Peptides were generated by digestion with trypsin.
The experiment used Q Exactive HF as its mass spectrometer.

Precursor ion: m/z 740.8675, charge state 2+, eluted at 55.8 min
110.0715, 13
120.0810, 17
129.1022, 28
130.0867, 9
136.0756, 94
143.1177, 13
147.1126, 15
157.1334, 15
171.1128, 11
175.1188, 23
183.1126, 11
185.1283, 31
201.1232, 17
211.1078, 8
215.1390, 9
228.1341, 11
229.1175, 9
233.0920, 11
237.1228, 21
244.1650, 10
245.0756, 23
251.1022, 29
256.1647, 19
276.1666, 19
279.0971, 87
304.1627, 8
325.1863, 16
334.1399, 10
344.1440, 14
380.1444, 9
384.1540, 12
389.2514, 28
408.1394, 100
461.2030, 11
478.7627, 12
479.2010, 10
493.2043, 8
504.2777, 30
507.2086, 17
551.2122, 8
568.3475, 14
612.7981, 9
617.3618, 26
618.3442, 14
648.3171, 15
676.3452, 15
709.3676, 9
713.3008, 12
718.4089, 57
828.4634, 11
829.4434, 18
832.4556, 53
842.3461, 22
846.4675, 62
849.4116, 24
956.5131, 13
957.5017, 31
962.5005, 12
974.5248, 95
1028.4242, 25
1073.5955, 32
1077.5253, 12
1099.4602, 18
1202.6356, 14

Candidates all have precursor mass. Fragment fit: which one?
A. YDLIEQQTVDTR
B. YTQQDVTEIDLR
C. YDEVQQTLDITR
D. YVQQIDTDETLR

Answer: C

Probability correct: 99%
Annotated peaks: 136.0756 imm(Y) | 175.1188 y1 | 201.1232 EV-CO internal | 211.1078 EV-H2O internal | 215.1390 TL internal | 228.1341 VQ internal | 229.1175 EV internal | 245.0756 DE internal | 251.1022 a2 | 276.1666 y2 | 279.0971 b2 | 344.1440 DEV internal | 380.1444 a3 | 389.2514 y3 | 408.1394 b3 | 478.7627 y8-H2O++ | 504.2777 y4 | 507.2086 b4 | 617.3618 y5 | 718.4089 y6 | 828.4634 y7-H2O | 829.4434 y7-NH3 | 846.4675 y7 | 956.5131 y8-H2O | 957.5017 y8-NH3 | 974.5248 y8 | 1073.5955 y9 | 1202.6356 y10